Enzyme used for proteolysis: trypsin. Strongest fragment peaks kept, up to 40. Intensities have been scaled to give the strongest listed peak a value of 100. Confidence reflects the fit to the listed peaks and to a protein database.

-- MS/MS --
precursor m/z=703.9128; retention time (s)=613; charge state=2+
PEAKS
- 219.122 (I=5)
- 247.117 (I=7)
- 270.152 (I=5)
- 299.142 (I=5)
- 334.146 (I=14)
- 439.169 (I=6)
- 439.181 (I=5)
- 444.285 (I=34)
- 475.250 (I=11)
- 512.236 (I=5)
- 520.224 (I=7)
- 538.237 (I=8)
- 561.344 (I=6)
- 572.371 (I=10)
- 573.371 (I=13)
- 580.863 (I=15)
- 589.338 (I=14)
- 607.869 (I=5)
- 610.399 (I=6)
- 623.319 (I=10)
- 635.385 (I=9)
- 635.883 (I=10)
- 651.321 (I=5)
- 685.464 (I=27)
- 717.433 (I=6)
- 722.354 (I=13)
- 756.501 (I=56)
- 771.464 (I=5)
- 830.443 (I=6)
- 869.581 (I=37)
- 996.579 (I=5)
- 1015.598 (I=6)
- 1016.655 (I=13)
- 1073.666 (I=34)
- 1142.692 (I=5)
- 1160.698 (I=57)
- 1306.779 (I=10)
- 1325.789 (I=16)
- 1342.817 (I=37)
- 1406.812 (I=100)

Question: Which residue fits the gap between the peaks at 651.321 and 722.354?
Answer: The spacing comes out at 71.033. That corresponds to alanine (A), residue mass 71.037.

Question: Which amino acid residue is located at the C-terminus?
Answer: Lysine (K)

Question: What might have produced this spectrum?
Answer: M[Oxidation]VSGFIALKPTVK
Probability correct: 0.99

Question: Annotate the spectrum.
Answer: 1406.81 precursor, 1160.70 y11, 756.50 y7, 869.58 y8, 1073.67 y10, 444.29 y4, 685.46 y6, 580.86 y11++, 334.15 b3, 1016.66 y9, 722.35 b7, 572.37 y5, 538.24 b5, 520.22 b5-H2O, 651.32 b6, 1142.69 y11-H2O

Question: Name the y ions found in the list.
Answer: y4, y5, y6, y7, y8, y9, y10 and y11.